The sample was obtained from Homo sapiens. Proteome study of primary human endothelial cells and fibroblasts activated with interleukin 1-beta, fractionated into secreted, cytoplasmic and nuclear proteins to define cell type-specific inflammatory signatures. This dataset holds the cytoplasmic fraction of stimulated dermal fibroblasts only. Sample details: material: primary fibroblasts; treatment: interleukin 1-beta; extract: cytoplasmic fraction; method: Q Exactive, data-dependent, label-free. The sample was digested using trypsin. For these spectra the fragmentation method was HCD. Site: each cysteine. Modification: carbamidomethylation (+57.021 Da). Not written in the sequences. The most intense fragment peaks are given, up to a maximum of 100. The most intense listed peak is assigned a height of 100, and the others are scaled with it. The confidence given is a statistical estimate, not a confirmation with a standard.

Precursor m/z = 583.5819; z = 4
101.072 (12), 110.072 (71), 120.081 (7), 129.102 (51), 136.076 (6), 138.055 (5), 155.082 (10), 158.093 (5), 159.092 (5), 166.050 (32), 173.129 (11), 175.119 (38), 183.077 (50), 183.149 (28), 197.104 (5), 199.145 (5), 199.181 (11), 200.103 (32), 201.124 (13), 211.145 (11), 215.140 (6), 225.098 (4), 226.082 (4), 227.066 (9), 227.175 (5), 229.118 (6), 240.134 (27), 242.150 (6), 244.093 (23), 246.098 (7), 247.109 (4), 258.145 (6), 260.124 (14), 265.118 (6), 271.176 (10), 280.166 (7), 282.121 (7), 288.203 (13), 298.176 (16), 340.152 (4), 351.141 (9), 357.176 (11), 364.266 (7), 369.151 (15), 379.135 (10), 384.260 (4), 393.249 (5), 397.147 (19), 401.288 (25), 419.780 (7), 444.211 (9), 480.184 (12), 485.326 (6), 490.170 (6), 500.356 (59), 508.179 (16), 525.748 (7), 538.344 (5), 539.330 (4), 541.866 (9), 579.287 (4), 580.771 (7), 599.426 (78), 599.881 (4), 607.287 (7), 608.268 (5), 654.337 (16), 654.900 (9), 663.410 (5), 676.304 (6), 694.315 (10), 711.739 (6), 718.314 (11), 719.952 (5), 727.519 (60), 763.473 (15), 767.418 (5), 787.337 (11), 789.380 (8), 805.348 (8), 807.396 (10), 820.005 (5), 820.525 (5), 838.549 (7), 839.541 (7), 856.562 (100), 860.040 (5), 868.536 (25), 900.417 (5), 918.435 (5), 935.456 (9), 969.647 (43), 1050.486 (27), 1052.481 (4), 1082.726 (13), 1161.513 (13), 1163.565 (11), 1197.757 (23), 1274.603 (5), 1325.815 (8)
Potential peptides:
1. AQDGSHPLSLQDLIEKVVILR | 0.99
Theoretical neutral mass: 2330.2958 Da; Explained intensity: 68%; Backbone bonds with an ion: 16 of 20
Fragment annotation:
mz,ion
101.072,Imm-Q
110.072,Imm-H
158.093,y1-17
173.129,internal-LS-28
175.119,y1
183.077,b2-17
183.149,internal-PL-28
197.104,internal-SH-28
199.145,internal-VV
199.181,internal-LI-28
200.103,b2
201.124,internal-LS
211.145,internal-PL
225.098,internal-SH
227.175,internal-LI
229.118,internal-DL
240.134,internal-EK-18
242.150,internal-LQ
244.093,internal-QD
258.145,internal-EK
271.176,y2-17
280.166,internal-PLS-18
282.121,internal-GSH
288.203,y2
298.176,internal-PLS
357.176,internal-LQD
364.266,y6(2+)
384.260,y3-17
397.147,internal-DGSH
401.288,y3
419.780,y7-18(2+)
444.211,internal-SLQD
485.326,y8(2+)
500.356,y4
541.866,y9(2+)
599.426,y5
654.900,y11-17(2+)
663.410,y11(2+)
719.952,y12(2+)
727.519,y6
763.473,y13(2+)
820.005,y14(2+)
838.549,y7-18
839.541,y7-17
856.562,y7
868.536,y15(2+)
969.647,y8
1082.726,y9
1197.757,y10
1325.815,y11